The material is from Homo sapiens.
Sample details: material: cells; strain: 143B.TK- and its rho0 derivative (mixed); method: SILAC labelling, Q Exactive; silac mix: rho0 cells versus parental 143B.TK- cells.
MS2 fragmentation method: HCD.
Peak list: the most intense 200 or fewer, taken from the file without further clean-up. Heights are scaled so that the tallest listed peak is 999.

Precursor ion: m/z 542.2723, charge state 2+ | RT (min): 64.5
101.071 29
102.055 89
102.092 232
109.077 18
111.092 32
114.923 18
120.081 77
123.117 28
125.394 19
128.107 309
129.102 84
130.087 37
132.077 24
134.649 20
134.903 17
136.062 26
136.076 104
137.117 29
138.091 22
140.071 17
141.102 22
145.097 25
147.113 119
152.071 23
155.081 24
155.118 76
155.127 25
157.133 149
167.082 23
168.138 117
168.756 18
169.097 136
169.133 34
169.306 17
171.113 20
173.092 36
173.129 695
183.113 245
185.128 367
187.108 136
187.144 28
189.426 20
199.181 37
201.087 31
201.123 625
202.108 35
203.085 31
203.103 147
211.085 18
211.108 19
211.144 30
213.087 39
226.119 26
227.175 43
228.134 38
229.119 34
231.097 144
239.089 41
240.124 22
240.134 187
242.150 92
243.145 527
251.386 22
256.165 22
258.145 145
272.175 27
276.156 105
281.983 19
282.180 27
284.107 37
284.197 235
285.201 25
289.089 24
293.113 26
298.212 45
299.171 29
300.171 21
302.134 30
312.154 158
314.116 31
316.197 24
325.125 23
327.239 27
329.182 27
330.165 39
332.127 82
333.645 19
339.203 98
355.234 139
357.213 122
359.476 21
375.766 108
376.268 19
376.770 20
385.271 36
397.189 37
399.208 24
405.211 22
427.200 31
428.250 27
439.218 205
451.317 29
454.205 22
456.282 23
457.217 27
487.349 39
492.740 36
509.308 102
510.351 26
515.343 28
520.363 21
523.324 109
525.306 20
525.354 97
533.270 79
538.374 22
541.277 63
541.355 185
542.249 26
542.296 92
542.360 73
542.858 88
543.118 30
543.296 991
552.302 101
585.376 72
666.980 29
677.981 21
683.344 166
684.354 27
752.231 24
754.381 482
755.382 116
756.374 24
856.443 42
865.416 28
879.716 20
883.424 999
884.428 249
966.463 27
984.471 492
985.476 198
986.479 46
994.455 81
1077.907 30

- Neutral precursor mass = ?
  1082.530 Da, i.e. (m/z − 1.00728) × 2.

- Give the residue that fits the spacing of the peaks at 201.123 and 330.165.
  The residue mass of glutamate (E) is 129.043, which matches the gap of 129.042.

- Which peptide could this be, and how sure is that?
  VTEAMLYEK - firm

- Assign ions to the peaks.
  102.055 (immonium E), 129.102 (y1-H2O+), 130.087 (y1-NH3+), 136.076 (immonium Y), 147.113 (y1+), 173.092 (int EA-CO), 173.129 (a2+), 183.113 (b2-H2O+), 201.087 (int EA), 201.123 (b2+), 203.085 (int AM), 203.103 (int TE-CO), 213.087 (int TE-H2O), 231.097 (int TE), 258.145 (y2-H2O+), 276.156 (y2+), 293.113 (int YE), 302.134 (int TEA), 312.154 (b3-H2O+), 314.116 (int EAM-H2O), 330.165 (b3+), 332.127 (int EAM), 439.218 (y3+), 492.740 (y8++), 533.270 (p-H2O++), 552.302 (y4+), 683.344 (y5+), 684.354 (y5+ isotope), 754.381 (y6+), 755.382 (y6+ isotope), 865.416 (y7-H2O+), 883.424 (y7+), 884.428 (y7+ isotope), 966.463 (y8-H2O+), 984.471 (y8+), 985.476 (y8+ isotope), 986.479 (y8+ 2nd isotope)

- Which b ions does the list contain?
  b2 and b3.

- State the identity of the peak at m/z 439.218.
  m/z 439.218: y3+, the last 3 residues (YEK), charge 1+.